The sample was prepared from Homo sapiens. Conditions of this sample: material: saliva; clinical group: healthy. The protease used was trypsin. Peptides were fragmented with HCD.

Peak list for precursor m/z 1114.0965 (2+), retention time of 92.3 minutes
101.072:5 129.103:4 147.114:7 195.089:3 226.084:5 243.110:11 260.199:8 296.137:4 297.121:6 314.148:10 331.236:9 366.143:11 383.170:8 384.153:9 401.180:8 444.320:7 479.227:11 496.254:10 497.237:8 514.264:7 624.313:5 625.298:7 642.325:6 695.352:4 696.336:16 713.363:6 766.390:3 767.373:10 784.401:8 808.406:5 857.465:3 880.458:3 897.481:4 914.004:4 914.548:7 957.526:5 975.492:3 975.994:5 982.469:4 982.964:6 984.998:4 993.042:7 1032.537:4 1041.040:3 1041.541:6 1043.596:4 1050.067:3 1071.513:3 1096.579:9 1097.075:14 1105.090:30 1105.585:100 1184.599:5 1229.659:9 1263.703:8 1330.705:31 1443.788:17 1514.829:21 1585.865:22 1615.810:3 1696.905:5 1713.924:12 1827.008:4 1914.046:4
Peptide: QNASLQAAITDAEQRGELALK 99%
Calculated monoisotopic mass: 2226.1604 Da; Explained intensity: 86%; Source protein: Keratin, type II cytoskeletal 78 (KRT78, Q8N1N4); Protein's organism: Homo sapiens; Order not fixed by the main ion series: D11-A12, Q14-E17
What each peak is:
y1	147.114
y2	260.199
y3	331.236
y4	444.320
y8	914.548
y9	1043.596
y11	1229.659
y12	1330.705
y13	1443.788
y14	1514.829
y15	1585.865
y16	1713.924
y16++	857.465
y17	1827.008
y17++	914.004
y18	1914.046
y18++	957.526
y19++	993.042
y20++	1050.067
b2	243.110
b3	314.148
b4	401.180
b5	514.264
b6	642.325
b7	713.363
b8	784.401
b9	897.481
b12	1184.599
b20++	1041.040
y1-H2O	129.103
y16-NH3	1696.905
b2-NH3	226.084
b3-H2O	296.137
b3-NH3	297.121
b4-H2O	383.170
b4-NH3	384.153
b5-H2O	496.254
b5-NH3	497.237
b6-H2O	624.313
b6-NH3	625.298
b7-H2O	695.352
b7-NH3	696.336
b8-H2O	766.390
b8-NH3	767.373
b9-NH3	880.458
b19-H2O++	975.492
b19-NH3++	975.994
b20-NH3++	1032.537
a1	101.072
precursor-H2O++	1105.090
precursor-NH3++	1105.585
b20++ isotope	1041.541